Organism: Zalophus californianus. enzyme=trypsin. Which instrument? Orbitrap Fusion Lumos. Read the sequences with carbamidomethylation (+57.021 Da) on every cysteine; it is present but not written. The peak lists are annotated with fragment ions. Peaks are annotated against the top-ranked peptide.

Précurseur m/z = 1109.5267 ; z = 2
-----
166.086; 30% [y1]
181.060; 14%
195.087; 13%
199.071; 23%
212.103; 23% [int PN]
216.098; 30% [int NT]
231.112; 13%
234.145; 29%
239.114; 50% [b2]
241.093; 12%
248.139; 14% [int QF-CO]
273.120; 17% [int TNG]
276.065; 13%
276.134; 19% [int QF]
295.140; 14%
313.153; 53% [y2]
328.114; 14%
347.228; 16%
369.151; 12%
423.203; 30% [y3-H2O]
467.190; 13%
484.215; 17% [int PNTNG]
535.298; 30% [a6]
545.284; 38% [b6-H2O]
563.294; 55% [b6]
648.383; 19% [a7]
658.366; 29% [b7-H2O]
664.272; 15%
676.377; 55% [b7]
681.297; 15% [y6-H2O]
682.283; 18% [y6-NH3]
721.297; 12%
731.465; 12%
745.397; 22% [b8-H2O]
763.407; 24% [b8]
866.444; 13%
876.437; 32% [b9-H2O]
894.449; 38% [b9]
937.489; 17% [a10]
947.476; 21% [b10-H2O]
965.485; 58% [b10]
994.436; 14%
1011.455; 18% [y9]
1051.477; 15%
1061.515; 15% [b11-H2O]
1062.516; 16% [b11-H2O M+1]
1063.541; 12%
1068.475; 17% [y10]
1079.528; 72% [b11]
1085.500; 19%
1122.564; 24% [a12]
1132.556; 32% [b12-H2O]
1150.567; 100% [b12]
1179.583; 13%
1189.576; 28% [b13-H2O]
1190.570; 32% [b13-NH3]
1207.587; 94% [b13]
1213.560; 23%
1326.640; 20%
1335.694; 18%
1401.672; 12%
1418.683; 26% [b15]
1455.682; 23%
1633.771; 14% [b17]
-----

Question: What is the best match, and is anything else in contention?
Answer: HTGPGILSMANAGPNTNGSQFF
Probability correct: 99%

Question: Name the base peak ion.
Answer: The annotation at m/z 1150.567 is b12, which stands for the first 12 residues (HTGPGILSMANA), charge 1+.

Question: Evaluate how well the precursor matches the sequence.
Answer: The expected m/z is 1109.5209, making the error +5.2 ppm.

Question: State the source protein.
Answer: Peptidyl-prolyl cis-trans isomerase (LOC113909732, A0A6P9FDA7), residues 109 to 130; it is shared, with other genes numbering 2.